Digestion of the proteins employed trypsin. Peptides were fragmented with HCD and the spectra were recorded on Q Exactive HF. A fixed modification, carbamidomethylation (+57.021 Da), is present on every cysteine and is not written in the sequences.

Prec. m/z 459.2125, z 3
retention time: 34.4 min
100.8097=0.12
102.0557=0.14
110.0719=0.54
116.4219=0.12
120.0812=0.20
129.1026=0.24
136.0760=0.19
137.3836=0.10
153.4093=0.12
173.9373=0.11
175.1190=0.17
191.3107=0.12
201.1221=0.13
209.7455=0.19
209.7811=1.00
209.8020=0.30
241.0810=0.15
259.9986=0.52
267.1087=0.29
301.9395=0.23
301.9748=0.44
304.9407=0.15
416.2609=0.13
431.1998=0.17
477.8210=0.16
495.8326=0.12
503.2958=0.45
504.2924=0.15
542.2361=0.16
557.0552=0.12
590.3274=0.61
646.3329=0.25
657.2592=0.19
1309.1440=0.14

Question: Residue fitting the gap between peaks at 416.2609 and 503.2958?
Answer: The difference is 87.0349, which corresponds to serine (S), residue mass 87.0320.

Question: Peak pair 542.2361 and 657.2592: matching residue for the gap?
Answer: Gap of 115.0231 observed, consistent with residue mass 115.0269 for aspartate (D).

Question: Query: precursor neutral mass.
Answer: 1374.616 Da, where the mass equals 3 times (m/z − 1.00728).

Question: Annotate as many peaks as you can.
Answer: y1 = 175.1190, y3 = 416.2609, y4 = 503.2958, y5 = 590.3274, b2 = 267.1087, b4 = 542.2361, b5 = 657.2592, immonium E = 102.0557, immonium H = 110.0719, immonium F = 120.0812

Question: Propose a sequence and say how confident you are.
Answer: {"HEFQDESSIQR": 0.99}

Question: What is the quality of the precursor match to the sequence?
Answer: Computed m/z 459.2127, giving -0.5 ppm error.

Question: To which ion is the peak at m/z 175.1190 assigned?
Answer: The ion at m/z 175.1190 is y1, corresponding to the last residue (R), charge 1+.

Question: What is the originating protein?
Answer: Zinc finger CCCH domain-containing protein 64 (At5g56900, Q84WU9), residues 360 to 370 (other genes whose proteins hold it: 4).